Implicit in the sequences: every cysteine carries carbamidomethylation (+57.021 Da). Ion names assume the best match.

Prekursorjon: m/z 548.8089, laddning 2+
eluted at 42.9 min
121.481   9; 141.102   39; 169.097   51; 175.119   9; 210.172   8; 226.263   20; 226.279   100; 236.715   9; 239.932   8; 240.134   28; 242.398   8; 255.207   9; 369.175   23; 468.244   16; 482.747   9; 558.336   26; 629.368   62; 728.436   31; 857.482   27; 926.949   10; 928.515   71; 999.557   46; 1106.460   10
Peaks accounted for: 928.52 [y10], 629.37 [y7], 169.10 [b2], 999.56 [y11], 141.10 [a2], 728.44 [y8], 240.13 [b3], 857.48 [y9], 558.34 [y6], 369.18 [b4], 468.24 [b5], 175.12 [y1]
Peptide: PAAEVAGVGVAR [0.99]
PTMs: none; Chemical formula: C47H81N15O15; Monoisotopic mass: 1095.6037 Da; Mass error: -0.4 ppm; Share of listed intensity explained: 68%; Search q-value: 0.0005; From protein: SAP domain-containing protein (CHLRE_15g635650v5, A0A0M5MUP5); Position in protein: 2322-2333; Taxon: Chlamydomonas reinhardtii; Residues the ladder does not order: G7-A11

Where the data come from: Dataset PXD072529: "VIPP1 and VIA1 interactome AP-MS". The study covers Synechocystis sp. PCC 6803 and Chlamydomonas reinhardtii. Sample conditions: extract: co-immunoprecipitation eluate, in-gel trypsin digest. Protein cleavage by trypsin. Fragmented using HCD.